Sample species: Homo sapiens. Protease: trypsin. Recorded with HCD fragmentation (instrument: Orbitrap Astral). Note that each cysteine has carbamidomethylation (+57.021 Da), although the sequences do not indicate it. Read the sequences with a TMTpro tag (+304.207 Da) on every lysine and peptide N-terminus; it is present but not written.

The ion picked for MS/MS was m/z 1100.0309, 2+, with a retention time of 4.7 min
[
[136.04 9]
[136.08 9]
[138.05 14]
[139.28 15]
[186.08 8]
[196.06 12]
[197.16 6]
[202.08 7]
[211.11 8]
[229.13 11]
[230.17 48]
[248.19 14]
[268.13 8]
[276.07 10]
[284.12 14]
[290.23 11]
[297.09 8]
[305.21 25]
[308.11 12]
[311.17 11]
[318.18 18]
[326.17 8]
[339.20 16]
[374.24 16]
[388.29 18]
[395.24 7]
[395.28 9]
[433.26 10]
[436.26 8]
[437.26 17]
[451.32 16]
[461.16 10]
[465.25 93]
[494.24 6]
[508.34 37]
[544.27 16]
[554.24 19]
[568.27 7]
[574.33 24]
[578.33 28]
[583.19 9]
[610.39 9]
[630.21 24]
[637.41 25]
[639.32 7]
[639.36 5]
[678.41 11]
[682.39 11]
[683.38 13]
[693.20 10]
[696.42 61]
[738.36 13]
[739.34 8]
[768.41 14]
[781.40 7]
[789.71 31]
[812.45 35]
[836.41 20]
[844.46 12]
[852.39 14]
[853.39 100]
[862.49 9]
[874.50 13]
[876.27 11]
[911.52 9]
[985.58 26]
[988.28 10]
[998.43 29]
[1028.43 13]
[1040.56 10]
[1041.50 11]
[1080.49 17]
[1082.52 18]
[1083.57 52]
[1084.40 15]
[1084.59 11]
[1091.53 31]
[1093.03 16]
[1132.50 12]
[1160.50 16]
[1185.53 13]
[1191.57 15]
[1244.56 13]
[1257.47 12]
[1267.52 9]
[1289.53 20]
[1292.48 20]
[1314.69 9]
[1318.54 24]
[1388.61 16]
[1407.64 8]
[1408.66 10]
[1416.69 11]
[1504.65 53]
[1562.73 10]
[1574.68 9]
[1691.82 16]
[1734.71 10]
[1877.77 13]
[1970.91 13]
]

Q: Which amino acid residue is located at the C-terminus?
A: It is lysine (K).

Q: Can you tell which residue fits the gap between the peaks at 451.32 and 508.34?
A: Between the peaks lies a gap of 57.02, matching glycine (G), for which the residue mass is 57.02.

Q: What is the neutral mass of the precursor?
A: The calculation (m/z − 1.00728) × 2 returns 2198.047 Da.

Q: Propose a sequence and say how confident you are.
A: CICN(+0.98)SGYEVDSTGK
Match confidence: confident, 98%
Other candidates: -

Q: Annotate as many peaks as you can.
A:
  136.08 imm Y
  305.21 tag ion
  437.26 a1
  451.32 y1
  465.25 b1
  508.34 y2
  578.33 b2
  678.41 y4-H2O
  696.42 y4
  738.36 b3
  853.39 b4
  1091.53 precursor-NH3++
  1132.50 a7
  1160.50 b7
  1289.53 b8
  1388.61 b9

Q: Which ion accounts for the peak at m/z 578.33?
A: m/z 578.33 is assigned as b2, that is, the first 2 residues (CI), charge 1+.

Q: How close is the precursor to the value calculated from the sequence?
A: Error in ppm: -0.4 (calculated m/z 1100.0313).

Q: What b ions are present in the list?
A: b1, b2, b3, b4, b7, b8 and b9.